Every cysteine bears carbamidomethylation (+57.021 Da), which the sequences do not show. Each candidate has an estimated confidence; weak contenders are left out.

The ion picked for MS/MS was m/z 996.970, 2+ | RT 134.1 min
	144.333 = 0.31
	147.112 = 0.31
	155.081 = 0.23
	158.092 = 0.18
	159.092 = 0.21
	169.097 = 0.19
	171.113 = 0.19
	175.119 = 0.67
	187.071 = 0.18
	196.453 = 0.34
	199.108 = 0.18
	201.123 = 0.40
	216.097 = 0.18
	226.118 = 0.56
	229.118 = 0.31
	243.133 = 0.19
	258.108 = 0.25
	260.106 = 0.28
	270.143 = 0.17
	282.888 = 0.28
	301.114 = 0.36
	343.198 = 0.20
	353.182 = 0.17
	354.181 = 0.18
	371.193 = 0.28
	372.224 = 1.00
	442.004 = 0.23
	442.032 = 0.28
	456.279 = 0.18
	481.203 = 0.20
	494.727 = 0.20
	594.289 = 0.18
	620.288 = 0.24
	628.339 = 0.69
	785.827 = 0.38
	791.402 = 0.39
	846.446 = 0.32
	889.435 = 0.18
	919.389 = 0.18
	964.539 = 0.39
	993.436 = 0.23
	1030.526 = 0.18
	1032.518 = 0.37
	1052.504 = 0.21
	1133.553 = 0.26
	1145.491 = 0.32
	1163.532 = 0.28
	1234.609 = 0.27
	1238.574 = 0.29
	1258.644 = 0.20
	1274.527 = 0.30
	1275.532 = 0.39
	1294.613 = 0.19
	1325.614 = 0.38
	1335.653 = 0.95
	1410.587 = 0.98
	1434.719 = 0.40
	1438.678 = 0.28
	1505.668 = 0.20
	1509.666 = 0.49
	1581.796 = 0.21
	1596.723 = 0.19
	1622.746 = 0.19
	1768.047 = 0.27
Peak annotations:
175.119	y1
846.446	y7
1163.532	y10
1410.587	y12
1509.666	y13
1622.746	y14
258.108	b3
371.193	b4
158.092	y1-NH3
353.182	b4-H2O
343.198	a4
159.092	immonium W
Peptide: EAGLLVSCSDDGDISIWR
Posterior probability: 0.90
Alternatives: none found
Modified residues: only the fixed ones
Elemental formula: C84H133N23O31S
Monoisotopic mass: 1991.9259 Da
Explained intensity: 21%
Bond coverage: 7 of 17
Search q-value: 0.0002
Order not fixed by the main ion series: E1-G3, S7-C8, S9-D11, G12-W17

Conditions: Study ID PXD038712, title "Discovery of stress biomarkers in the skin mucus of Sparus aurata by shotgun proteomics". Taxon: Sparus aurata. Conditions of this sample: material: skin mucus; treatment: repeated net-handling. The digesting enzyme was trypsin. MS instrument: Q Exactive.